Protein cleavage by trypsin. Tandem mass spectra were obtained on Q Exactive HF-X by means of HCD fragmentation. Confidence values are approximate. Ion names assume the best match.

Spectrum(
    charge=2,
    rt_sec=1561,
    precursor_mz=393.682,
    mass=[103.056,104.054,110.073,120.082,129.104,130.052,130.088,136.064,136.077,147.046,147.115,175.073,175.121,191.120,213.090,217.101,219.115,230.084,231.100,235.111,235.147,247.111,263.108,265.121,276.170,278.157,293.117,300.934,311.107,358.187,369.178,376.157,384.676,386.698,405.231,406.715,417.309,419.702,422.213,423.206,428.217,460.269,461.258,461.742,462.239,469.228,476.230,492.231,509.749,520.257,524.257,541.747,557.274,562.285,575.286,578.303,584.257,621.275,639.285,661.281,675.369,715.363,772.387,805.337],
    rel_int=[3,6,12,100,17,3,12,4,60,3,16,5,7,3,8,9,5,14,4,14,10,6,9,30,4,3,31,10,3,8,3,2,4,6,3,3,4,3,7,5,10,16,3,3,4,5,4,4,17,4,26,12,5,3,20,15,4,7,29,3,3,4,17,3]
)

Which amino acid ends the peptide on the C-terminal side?
It is lysine (K).

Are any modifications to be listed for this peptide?
No, none to report.

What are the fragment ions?
104.054 -> imm M | 129.104 -> y1-H2O | 130.088 -> y1-NH3 | 136.077 -> imm Y | 147.115 -> y1 | 278.157 -> y2 | 384.676 -> prec-H2O++ | 422.213 -> y4

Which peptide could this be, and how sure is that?
NYSSGMK, probability 90%